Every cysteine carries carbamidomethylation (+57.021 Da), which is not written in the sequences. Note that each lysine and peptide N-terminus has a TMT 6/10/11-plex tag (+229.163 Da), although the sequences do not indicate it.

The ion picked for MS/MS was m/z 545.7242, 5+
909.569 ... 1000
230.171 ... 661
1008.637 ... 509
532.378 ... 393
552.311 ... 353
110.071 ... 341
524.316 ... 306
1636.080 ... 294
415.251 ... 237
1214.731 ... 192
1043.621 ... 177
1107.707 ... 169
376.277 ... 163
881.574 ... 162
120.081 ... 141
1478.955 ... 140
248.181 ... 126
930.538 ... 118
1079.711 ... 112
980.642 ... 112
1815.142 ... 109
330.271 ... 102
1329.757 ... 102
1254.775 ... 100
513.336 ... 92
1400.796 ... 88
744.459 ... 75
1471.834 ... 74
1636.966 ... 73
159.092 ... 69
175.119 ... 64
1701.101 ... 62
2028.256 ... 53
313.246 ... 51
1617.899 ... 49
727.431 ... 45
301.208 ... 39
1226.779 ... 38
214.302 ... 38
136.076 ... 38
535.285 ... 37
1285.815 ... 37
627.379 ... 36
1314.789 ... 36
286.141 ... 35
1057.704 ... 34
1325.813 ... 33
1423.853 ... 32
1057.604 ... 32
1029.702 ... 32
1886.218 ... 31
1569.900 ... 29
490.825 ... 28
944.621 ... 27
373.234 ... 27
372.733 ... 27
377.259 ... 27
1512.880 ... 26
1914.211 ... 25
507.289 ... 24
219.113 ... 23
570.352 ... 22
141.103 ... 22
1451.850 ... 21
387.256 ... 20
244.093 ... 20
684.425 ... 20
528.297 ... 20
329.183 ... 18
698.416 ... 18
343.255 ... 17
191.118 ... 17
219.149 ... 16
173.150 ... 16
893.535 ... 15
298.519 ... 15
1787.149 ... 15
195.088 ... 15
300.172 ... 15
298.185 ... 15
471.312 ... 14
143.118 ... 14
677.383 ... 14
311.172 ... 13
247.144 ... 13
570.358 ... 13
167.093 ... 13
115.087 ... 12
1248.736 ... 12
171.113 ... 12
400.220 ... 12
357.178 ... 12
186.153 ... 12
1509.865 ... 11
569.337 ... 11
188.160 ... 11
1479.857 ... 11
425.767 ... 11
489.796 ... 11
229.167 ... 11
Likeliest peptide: ANHKVVFAADGILWPDKR
P(correct): 0.99
Close rivals: none in contention
Modifications: only the fixed ones; Formula: C118[13C]12H205N30[15N]3O30; Calculated mass: 2723.5844 Da; Precursor mass error: +0.1 ppm; Intensity explained: 67%; Cleavages seen: 13 of 17; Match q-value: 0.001; Observed mass: 2723.585 Da
Marked peaks:
mz,ion
110.071,H immonium
120.081,F immonium
143.118,internal GI-CO
159.092,W immonium
171.113,internal GI
175.119,y1
191.118,internal FA-CO
219.113,internal FA
219.149,internal VF-CO
230.171,whole tag
244.093,internal ADG
247.144,internal VF
286.141,internal DGI
300.172,internal LW
301.208,b1
357.178,internal ADGI
372.733,y4++
387.256,a2
415.251,b2
524.316,a3
532.378,y2
535.285,b3-NH3
552.311,b3
727.431,y4-NH3
744.459,y4
881.574,a4
909.569,b4
930.538,y5
980.642,a5
1008.637,b5
1043.621,y6
1079.711,a6
1107.707,b6
1226.779,a7
1254.775,b7
1325.813,b8
1617.899,y12

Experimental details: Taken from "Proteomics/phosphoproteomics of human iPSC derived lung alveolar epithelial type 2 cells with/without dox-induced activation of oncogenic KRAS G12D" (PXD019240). The sample was prepared from Homo sapiens. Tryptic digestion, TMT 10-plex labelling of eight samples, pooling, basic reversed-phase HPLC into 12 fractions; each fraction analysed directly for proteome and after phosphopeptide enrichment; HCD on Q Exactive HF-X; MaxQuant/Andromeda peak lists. The proteins were cleaved with trypsin. The instrument in this experiment was Q Exactive HF-X. Peaks come from MaxQuant's processed lists, in which most multiply charged fragments are given as 1+.